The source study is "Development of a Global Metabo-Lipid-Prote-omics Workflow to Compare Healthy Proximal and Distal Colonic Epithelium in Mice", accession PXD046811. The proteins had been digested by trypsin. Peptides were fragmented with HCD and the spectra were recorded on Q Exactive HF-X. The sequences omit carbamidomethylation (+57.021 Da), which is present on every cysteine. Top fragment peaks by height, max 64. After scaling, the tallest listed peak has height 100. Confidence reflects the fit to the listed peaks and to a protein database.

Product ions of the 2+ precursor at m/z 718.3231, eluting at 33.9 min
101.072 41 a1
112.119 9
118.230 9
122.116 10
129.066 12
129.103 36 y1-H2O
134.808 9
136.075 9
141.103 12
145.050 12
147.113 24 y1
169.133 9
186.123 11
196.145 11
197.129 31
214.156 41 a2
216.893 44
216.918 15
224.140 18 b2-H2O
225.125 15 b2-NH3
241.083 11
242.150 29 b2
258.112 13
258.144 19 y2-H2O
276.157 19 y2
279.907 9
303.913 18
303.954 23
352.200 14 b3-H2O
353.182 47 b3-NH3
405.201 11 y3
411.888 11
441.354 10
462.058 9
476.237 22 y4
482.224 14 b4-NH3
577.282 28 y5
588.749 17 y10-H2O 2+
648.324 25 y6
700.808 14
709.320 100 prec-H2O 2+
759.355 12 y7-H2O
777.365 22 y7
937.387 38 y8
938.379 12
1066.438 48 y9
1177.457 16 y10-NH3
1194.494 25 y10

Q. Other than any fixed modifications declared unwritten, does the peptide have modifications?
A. The answer is no.

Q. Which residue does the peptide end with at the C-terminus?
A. K (lysine).

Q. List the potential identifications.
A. QLQECEATAEEK - very strong